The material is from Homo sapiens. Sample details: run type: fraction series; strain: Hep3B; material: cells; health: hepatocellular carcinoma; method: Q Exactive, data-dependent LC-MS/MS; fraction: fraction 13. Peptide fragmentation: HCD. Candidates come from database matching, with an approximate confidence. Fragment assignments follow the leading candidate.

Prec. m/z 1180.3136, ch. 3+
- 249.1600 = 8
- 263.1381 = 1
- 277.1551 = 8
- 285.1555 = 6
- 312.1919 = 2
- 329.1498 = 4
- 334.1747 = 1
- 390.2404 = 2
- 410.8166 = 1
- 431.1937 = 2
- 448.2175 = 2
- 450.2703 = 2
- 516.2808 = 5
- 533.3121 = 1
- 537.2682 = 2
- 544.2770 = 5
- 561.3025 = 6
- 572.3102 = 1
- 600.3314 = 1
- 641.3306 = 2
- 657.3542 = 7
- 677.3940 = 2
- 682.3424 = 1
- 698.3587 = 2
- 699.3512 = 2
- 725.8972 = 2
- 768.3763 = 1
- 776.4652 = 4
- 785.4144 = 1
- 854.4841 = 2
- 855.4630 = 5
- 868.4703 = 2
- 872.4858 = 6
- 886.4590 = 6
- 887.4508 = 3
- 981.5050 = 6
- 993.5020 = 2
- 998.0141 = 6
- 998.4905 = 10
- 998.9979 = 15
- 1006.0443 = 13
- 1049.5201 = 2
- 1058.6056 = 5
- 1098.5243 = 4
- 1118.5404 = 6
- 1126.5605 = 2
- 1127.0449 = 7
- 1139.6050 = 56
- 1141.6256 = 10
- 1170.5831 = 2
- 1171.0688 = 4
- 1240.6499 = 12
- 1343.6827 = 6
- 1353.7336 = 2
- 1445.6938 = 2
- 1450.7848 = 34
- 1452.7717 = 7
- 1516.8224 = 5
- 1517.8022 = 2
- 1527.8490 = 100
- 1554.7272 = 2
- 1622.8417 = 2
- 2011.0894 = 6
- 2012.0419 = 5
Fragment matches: 1139.6050 = y_11 | 1450.7848 = y_14 | 1006.0443 = y_19++ | 1240.6499 = y_12 | 657.3542 = y_6 | 886.4590 = y_8 | 561.3025 = y_11-H2O++ | 2011.0894 = y_19 | 285.1555 = internal-LGN | 725.8972 = y_14++ | 1353.7336 = y_13 | 390.2404 = internal-YIL | 312.1919 = internal-PLT | 785.4144 = y_7 | 600.3314 = y_5
Putative IDs: {"(ac)-EFVRRSVERAKKYILGNPLTPGVTQGPQIDK": "fairly high"}
Modified residues: acetylation on the N-terminus
Calculated mass: 3537.9420 Da
Error: -6.5 ppm
Explained intensity: 35%
Protein: Aldehyde dehydrogenase 1A1 (ALDH1A1, P00352)
Taxon: Homo sapiens
Order taken from the database: E1-K12, Y13-N17, P21-V23, P27-K31